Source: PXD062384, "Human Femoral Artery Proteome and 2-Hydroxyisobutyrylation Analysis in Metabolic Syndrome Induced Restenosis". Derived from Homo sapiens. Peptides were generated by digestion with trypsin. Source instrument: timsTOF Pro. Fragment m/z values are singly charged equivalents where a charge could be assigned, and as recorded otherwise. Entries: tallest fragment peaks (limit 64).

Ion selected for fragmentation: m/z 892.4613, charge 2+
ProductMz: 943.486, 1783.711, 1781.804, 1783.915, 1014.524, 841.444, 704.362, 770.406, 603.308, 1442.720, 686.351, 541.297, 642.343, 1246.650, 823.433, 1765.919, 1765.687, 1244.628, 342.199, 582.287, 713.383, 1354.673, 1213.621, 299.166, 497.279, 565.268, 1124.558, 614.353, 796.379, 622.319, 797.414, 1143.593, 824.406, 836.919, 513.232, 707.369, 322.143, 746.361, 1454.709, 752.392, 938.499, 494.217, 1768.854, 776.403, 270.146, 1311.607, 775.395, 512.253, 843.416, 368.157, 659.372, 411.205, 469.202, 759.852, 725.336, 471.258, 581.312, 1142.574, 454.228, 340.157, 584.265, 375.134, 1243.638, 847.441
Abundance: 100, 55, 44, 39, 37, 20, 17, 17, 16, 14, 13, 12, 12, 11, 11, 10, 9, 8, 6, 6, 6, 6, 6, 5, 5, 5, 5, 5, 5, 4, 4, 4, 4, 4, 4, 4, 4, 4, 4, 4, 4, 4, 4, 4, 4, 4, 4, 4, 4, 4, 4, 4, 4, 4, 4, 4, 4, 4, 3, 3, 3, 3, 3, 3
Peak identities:
603.308,y7
704.362,y8 +T
775.395,y9 +A
943.486,y11 +PA
1014.524,y12 +A
1142.574,y13 +Q
1243.638,y14 +T
622.319,y14^2
686.351,y15^2 +Q
1442.720,y16 +A
342.199,b3 +LEV
541.297,b5 +AQ
642.343,b6 +T
770.406,b7 +Q
841.444,b8 +A
938.499,b9 +P
471.258,y5-18
1124.558,y13-18
1354.673,y15-17
752.392,b7-18
823.433,b8-18
824.406,b8-17
614.353,a6
1783.915,parent
Best candidate: LEVAQTQAPAATGGEAAAK (confidence 99%)
Modifications: none
Elemental formula: C75H126N22O28
Calculated mass: 1782.9112 Da
Precursor mass error: -1.8 ppm
Bond coverage: 10 of 18
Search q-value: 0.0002
Protein match: Protein AHNAK2 (AHNAK2, Q8IVF2)
Stretches of unproven order: L1-V3, G13-K19